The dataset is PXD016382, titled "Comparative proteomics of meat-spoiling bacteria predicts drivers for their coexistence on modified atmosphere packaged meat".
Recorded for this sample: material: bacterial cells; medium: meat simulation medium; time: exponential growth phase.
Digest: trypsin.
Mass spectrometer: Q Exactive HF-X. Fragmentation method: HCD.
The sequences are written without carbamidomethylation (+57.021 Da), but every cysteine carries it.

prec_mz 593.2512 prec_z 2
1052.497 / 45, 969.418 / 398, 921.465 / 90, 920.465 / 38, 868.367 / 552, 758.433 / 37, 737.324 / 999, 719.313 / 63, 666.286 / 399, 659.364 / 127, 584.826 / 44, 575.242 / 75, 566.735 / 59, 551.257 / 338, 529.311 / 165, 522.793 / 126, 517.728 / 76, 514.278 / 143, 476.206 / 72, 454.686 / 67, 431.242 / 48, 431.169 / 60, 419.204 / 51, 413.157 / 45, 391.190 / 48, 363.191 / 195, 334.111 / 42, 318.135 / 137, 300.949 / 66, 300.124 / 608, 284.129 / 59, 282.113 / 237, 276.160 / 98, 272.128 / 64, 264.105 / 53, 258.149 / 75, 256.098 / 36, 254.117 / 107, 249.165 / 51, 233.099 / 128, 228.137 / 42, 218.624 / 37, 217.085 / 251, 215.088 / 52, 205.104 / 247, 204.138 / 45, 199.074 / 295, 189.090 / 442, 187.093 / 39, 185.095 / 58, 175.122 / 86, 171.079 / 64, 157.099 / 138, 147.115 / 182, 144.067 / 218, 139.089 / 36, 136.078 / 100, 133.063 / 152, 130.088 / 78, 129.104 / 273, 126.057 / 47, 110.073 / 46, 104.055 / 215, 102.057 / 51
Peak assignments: 147.115 (y1); 276.160 (y2); 363.191 (y3); 551.257 (y5); 666.286 (y6); 737.324 (y7); 868.367 (y8); 969.418 (y9); 217.085 (b2); 318.135 (b3); 129.104 (y1-18); 130.088 (y1-17); 258.149 (y2-18); 719.313 (y7-18); 476.206 (y9-18^2); 199.074 (b2-18); 300.124 (b3-18); 431.169 (b4-18); 189.090 (a2); 205.104 (int. TM-28); 215.088 (int. TM-18); 233.099 (int. TM); 102.057 (E immonium); 104.055 (M immonium)
Matches: {"DTTMADGMSEK": "99%"}
Modified residues: none
Formula: C45H76N12O21S2
Calculated monoisotopic mass: 1184.4689 Da
Precursor mass error: +15.9 ppm
Share of listed intensity explained: 67%
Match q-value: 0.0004
Protein: ABC transporter permease (BTBSAS_50134, A0A1D2LMK8)
Organism: Brochothrix thermosphacta
Neutral mass: 1184.488 Da